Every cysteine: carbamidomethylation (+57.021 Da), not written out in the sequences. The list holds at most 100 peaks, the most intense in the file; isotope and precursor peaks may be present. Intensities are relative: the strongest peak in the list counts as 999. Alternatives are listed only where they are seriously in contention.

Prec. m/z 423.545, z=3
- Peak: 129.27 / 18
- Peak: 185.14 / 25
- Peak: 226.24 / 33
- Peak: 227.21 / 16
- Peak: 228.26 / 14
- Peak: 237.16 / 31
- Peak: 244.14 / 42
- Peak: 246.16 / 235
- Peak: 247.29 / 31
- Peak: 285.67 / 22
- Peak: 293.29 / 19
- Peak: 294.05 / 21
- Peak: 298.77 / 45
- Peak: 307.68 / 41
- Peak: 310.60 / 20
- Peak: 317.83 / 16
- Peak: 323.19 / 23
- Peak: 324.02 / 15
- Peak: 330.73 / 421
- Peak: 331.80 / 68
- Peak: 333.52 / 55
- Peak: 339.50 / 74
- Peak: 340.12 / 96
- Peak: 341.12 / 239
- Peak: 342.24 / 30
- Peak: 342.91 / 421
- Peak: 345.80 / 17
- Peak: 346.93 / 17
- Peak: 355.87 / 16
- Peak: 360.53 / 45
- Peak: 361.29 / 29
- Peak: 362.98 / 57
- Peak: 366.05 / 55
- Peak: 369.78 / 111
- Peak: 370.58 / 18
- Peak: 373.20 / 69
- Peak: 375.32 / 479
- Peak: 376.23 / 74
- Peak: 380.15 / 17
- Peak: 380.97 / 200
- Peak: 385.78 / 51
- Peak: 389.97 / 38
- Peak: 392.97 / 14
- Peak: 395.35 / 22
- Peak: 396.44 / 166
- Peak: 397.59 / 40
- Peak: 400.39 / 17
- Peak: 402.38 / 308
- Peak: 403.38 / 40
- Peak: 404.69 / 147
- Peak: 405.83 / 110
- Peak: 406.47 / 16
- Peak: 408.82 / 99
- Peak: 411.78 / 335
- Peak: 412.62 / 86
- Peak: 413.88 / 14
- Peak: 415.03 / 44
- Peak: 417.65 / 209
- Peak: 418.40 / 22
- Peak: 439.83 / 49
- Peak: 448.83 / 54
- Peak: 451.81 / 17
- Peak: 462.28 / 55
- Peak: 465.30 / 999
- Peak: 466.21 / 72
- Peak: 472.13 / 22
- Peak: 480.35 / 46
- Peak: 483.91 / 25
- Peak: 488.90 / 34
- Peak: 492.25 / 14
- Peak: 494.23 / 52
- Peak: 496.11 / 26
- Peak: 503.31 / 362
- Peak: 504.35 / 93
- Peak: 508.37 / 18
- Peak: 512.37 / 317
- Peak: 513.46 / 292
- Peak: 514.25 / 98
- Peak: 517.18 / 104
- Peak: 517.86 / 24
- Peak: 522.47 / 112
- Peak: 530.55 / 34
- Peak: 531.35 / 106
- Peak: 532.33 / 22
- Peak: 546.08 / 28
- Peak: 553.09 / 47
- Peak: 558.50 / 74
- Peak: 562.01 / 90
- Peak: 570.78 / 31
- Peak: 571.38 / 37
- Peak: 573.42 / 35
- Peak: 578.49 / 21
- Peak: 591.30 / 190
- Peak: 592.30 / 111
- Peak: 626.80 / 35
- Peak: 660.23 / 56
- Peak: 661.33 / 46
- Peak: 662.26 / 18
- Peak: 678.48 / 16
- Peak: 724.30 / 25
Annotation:
246.16 → y2 +VK
462.28 → y4 +TD
591.30 → y5 +E
369.78 → y6^2 +M(ox)
522.47 → y9^2 +FGT
226.24 → b2 +KP
373.20 → b3 +F
531.35 → b5 +GT
340.12 → b6^2 +M(ox)
512.37 → b9^2 +ETD
330.73 → b6-H2O^2
562.01 → b10^2 or y10-H2O^2
417.65 → p-H2O^3
532.33 → b5+i
Rank 1: KPFGTM(ox)ETDVK
Conf.: confident
Modified residues: oxidation on M6; Molecular formula: C55H89N13O19S; Share of listed intensity explained: 23%; Cleavages seen: 6 of 10; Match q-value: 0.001; From protein: PPIase cyclophilin-type domain-containing protein (KP509_25G015100, A0A8T2RQX2); Organism: Ceratopteris richardii; Residues whose order the peaks leave open: K1-P2, G4-T5, T8-D9, V10-K11

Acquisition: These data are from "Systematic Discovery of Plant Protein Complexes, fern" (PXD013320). Taxonomy: Ceratopteris richardii. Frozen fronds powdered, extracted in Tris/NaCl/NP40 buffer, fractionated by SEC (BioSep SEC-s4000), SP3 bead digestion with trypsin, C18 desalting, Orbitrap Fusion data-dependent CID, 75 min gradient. Recorded for this sample: run type: fraction series; material: frond extract; extract: native extract, size exclusion chromatography. Proteolysis: trypsin. Instrument for these spectra: Orbitrap Fusion. The fragment scans are low resolution (about ±0.5 m/z).